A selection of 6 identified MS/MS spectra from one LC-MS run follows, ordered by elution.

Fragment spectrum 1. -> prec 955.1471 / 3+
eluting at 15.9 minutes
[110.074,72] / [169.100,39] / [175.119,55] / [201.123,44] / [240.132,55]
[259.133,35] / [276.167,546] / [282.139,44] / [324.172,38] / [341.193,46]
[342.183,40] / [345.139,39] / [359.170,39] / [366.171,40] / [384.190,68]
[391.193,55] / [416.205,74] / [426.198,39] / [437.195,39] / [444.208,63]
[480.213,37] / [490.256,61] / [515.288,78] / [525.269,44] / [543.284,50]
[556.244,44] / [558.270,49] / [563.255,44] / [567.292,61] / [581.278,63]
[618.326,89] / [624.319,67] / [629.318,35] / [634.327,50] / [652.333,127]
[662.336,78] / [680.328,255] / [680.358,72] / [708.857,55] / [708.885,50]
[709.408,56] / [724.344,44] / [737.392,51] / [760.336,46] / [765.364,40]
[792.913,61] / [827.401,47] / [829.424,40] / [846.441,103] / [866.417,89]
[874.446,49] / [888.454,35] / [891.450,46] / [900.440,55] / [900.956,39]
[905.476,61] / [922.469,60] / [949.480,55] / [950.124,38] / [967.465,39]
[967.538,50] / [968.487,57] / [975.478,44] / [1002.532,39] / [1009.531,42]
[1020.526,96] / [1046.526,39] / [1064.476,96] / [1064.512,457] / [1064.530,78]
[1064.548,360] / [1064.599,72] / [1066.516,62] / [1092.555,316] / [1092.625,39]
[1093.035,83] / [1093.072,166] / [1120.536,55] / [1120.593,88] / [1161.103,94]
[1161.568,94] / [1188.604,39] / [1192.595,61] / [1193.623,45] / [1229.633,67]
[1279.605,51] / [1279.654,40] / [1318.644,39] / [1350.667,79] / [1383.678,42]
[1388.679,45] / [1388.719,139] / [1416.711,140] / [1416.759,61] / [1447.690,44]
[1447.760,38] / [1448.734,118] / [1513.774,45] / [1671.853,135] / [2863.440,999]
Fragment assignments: 175.119 y1 +R, 276.167 y2 +T, 391.193 y3 +D, 490.256 y4 +V, 618.326 y5 +Q, 1064.530 y9, 1192.595 y10 +Q, 1279.605 y11 +S, 1350.667 y12 +A, 1447.690 y13 +P, 922.469 y17++, 1092.555 y20++ +PSR, 1161.103 y21++ +H, 201.123 b2 +VT, 444.208 b5 +GEG, 543.284 b6 +V, 680.328 b7 +H, 1020.526 b10 +PSR, 652.333 b13++ +PEG, 1416.711 b14 +L, 708.857 b14++, 1513.774 b15 +P, 792.913 b16++ +A, 1671.853 b17 +S, 900.440 b18++ +Q, 1046.526 y9-H2O, 240.132 b3-H2O, 426.198 b5-H2O, 525.269 b6-H2O, 662.336 b7-H2O, 891.450 b18-H2O++, 1388.719 a14, 949.480 prec-NH3+++, 2863.440 prec, 341.193 int PSR, 345.139 int TGEG, 384.190 int PASQ, 567.292 int PSRPE, 110.074 immonium H
Best match: VTGEGVHPSRPEGLPASQPTTFQVDTR (99%)
PTMs: none; Explained intensity: 52%; Backbone bonds with an ion: 16 of 26

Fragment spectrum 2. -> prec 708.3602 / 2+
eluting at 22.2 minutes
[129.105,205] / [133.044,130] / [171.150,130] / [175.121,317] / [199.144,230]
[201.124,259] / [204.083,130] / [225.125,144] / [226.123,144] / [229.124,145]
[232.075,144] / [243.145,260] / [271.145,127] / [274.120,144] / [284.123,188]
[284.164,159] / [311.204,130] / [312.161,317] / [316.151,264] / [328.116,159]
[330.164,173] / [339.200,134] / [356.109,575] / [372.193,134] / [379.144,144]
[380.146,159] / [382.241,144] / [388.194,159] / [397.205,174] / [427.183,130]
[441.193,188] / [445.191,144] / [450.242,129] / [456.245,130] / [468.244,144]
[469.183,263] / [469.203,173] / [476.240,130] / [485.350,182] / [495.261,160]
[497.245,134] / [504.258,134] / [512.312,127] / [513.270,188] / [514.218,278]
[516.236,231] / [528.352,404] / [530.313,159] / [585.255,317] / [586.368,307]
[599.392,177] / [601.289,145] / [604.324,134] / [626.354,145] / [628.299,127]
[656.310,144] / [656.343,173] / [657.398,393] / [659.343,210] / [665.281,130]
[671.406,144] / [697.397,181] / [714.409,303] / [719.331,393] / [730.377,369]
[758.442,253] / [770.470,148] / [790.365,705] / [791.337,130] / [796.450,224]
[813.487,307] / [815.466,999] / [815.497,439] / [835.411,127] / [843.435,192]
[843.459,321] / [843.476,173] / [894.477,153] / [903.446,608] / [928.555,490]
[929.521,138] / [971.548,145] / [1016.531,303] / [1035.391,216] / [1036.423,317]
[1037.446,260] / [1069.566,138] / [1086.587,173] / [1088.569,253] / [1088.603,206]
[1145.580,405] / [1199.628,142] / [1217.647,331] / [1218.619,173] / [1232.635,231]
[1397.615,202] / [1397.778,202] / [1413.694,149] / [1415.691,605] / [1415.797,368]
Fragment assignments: 175.121 y1 +R, 476.240 y4 +VSD, 719.331 y6 +NE, 790.365 y7 +A, 903.446 y8 +L, 1016.531 y9 +I, 1145.580 y10 +E, 271.145 b4, 513.270 b6 +EI, 626.354 b7 +L, 697.397 b8 +A, 495.261 b6-H2O, 243.145 a4
Best match: GGGVEILANEVSDR (99%)
PTMs: none; Explained intensity: 17%; Backbone bonds with an ion: 7 of 13

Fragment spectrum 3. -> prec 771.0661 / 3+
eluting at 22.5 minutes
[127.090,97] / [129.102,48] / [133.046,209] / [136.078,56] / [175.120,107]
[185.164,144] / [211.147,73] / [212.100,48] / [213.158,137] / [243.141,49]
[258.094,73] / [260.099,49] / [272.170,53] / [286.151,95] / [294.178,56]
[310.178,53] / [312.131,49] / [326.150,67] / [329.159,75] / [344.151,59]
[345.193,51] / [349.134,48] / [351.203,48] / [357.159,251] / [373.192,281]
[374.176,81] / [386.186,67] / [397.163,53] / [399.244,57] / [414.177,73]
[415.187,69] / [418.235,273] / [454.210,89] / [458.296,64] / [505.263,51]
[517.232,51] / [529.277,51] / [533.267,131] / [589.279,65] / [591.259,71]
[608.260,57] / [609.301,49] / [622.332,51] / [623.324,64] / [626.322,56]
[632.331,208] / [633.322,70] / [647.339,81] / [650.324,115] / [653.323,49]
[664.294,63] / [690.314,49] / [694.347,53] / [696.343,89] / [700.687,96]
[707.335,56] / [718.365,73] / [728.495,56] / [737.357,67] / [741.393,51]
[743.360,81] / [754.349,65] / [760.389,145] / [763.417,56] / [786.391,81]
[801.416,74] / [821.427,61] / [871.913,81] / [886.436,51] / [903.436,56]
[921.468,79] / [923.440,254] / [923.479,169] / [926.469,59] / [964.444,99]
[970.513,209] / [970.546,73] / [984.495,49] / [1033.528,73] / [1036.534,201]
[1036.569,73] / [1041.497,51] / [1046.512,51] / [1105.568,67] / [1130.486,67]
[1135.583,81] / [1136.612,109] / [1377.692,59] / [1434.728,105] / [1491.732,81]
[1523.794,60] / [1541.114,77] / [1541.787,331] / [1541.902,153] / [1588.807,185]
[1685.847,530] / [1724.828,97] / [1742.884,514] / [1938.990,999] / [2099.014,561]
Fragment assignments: 175.120 y1 +R, 418.235 y3 +KD, 533.267 y4 +D, 632.331 y5 +V, 760.389 y6 +Q, 923.440 y7 +Y, 1036.534 y8 +L, 1135.583 y9 +V, 1377.692 y11 +NQ, 1434.728 y12 +G, 1491.732 y13 +G, 1588.807 y14 +P, 1685.847 y15 +P, 1742.884 y16 +G, 921.468 y17++ +V, 1938.990 y18 +P, 2099.014 y19 +C(cam), 213.158 b2 +LV, 373.192 b3 +C(cam), 626.322 b6 +PVG, 743.360 y6-NH3, 623.324 y10-H2O++, 737.357 y13-H2O++, 786.391 y14-NH3++, 1724.828 y16-H2O, 1041.497 y19-NH3++, 185.164 a2, 345.193 a3, 212.100 int PGG, 351.203 int PVGP, 357.159 int VC(cam)P, 414.177 int C(cam)PVG, 136.078 immonium Y
Best match: LVC(cam)PVGPPGGNQVLYQVDKDR (99%)
PTMs: carbamidomethylation on C3; Explained intensity: 54%; Backbone bonds with an ion: 17 of 20

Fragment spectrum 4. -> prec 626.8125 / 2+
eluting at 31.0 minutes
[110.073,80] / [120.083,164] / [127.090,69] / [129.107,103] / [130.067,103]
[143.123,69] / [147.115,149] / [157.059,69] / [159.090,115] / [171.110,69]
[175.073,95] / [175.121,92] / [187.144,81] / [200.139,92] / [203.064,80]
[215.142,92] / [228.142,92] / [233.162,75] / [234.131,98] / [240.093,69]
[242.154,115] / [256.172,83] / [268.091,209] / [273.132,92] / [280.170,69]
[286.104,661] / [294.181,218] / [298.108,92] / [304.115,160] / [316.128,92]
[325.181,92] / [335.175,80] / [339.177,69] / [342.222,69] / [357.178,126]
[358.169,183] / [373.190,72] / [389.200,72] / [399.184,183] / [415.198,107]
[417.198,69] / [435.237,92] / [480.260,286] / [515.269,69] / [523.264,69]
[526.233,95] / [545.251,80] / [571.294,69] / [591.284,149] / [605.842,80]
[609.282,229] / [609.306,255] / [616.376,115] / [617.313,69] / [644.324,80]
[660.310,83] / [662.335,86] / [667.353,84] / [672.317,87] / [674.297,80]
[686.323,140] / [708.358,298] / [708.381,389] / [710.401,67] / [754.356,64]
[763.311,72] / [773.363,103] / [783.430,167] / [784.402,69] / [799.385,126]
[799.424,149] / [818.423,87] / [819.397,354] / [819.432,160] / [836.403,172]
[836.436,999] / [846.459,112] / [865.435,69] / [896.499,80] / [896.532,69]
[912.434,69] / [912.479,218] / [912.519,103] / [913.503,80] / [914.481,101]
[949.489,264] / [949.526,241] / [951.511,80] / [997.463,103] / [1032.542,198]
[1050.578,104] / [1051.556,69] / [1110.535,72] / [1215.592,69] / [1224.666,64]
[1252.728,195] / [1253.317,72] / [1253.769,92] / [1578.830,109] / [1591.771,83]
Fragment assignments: 147.115 y1 +K, 294.181 y2 +F, 480.260 y3 +W, 609.306 y4 +E, 708.381 y5 +V, 836.436 y6 +Q, 949.526 y7 +L, 1050.578 y8 +T, 203.064 b2 +DS, 304.115 b3 +T, 417.198 b4 +L, 545.251 b5 +Q, 644.324 b6 +V, 773.363 b7 +E, 591.284 y4-H2O, 818.423 y6-H2O, 819.397 y6-NH3, 1032.542 y8-H2O, 286.104 b3-H2O, 399.184 b4-H2O, 175.073 a2, 357.178 int QVE, 415.198 int VEW, 120.083 immonium F, 159.090 immonium W
Best match: DSTLQVEWFK (99%)
PTMs: none; Explained intensity: 42%; Backbone bonds with an ion: 8 of 9

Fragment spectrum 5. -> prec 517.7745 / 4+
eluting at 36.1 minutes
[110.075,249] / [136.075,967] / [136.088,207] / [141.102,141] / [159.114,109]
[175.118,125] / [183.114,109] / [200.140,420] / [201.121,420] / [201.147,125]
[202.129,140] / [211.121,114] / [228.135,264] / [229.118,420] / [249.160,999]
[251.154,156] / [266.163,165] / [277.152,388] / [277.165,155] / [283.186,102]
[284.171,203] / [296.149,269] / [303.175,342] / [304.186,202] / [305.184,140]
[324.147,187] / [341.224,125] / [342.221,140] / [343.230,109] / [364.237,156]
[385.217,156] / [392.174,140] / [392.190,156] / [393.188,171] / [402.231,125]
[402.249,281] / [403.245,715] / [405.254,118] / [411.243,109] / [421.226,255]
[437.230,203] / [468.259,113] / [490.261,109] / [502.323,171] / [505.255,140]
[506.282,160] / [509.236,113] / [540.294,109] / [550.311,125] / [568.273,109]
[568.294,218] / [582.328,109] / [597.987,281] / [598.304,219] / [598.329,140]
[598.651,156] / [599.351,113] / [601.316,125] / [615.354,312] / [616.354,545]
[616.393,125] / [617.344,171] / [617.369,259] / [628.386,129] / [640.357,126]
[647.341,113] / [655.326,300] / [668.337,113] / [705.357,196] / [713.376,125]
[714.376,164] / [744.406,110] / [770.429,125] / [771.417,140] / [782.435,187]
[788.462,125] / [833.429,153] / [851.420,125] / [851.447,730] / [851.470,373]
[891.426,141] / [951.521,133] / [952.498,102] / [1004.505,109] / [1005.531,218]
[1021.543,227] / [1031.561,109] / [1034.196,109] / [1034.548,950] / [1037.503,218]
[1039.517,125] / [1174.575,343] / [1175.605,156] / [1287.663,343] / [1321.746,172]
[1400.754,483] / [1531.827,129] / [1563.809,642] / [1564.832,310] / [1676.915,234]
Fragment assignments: 284.171 y2 +HK, 421.226 y3 +H, 211.121 y3++, 568.294 y4 +F, 655.326 y5 +S, 851.447 y7 +PV, 1174.575 y9 +HW, 1287.663 y10 +I, 1400.754 y11 +L, 1563.809 y12 +Y, 1676.915 y13 +L, 597.987 y14+++ +D, 277.152 b2 +YL, 392.174 b3 +D, 505.255 b4 +L, 668.337 b5 +Y, 1031.561 b8 +LIH, 833.429 y7-H2O, 952.498 b15-H2O++, 249.160 a2, 437.230 int IHW, 550.311 int LIHW, 136.075 immonium Y
Best match: YLDLYLIHWPVSFHHK (99%)
PTMs: none; Explained intensity: 34%; Backbone bonds with an ion: 12 of 15

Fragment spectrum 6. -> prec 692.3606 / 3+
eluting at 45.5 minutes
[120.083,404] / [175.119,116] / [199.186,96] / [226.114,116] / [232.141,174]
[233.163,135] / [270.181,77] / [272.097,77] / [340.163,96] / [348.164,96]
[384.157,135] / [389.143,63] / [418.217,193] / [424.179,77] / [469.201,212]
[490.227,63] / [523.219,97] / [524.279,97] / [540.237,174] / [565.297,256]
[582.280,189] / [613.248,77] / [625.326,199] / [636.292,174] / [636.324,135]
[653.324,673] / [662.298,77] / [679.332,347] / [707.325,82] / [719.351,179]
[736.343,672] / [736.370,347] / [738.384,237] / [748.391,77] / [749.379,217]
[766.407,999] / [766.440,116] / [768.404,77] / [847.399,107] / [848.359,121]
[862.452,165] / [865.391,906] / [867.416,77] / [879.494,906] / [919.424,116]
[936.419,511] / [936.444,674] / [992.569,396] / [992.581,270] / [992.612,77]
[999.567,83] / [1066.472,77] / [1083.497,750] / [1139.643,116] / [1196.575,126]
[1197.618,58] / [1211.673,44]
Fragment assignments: 175.119 y1 +R, 232.141 y2 +G, 418.217 y3 +W, 565.297 y4 +F, 679.332 y5 +N, 340.163 y5++, 736.343 y6 +G, 865.391 y7 +E, 936.444 y8 +A, 1083.497 y9 +F, 1196.575 y10 +I, 582.280 b5, 653.324 b6 +A, 766.407 b7 +I, 879.494 b8 +I, 992.581 b9 +I, 1139.643 b10 +F, 662.298 y5-NH3, 847.399 y7-H2O, 848.359 y7-NH3, 919.424 y8-NH3, 1066.472 y9-NH3, 738.384 y13-H2O++, 636.292 b6-NH3, 748.391 b7-H2O, 749.379 b7-NH3, 862.452 b8-NH3, 625.326 a6, 469.201 int PQNE, 540.237 int PQNEA, 120.083 immonium F
Best match: IPQNEAIIIFAEGNFWGR (99%)
PTMs: none; Explained intensity: 74%; Backbone bonds with an ion: 13 of 17

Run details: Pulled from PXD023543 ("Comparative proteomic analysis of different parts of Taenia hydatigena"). The sample comes from Taenia hydatigena. The study compares the proteomes of two parts of the larval cyst (Cysticercus tenuicollis) of the canine tapeworm Taenia hydatigena: the scolex (CS) and the cyst without the scolex (CWS). The cysts were collected from the mesentery of slaughtered sheep and profiled by label-free LC-MS/MS, with selected proteins validated by Western blotting. Cleavage enzyme: trypsin. MS instrument: TripleTOF 5600.